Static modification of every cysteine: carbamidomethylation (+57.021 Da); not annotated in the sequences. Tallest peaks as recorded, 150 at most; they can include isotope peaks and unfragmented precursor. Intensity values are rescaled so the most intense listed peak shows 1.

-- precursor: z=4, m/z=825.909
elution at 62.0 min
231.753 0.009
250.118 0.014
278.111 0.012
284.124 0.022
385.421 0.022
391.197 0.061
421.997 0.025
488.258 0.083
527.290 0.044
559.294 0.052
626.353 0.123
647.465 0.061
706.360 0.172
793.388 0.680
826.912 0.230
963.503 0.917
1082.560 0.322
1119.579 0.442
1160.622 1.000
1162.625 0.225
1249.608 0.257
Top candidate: TPTVQVPDVSGMSPADAQSAIEGVGLSFAQGGAR
Match probability: 60%
Also possible: something unlisted (confidence 40%)
Observed mass: 3299.607 Da
Peak annotations: 963.503 y10, 793.388 y8, 1119.579 y12, 706.360 y7, 626.353 b6, 488.258 y5, 559.294 y6, 527.290 b5, 284.124 int PAD

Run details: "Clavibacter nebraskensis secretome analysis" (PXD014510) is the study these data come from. The sample originates from Clavibacter nebraskensis NCPPB 2581. Secretomes of a highly aggressive and a weakly aggressive Clavibacter nebraskensis strain were compared after growth in host (corn) and non-host (tomato) xylem sap. The design crosses two strains with two xylem sap media, with biological replicates, analysed by bottom-up proteomics. Sample details: material: bacterial secretome; strain: DOAB232 (weakly aggressive); medium: tomato xylem sap (non-host). Protein cleavage by trypsin. These spectra were measured on Q Exactive.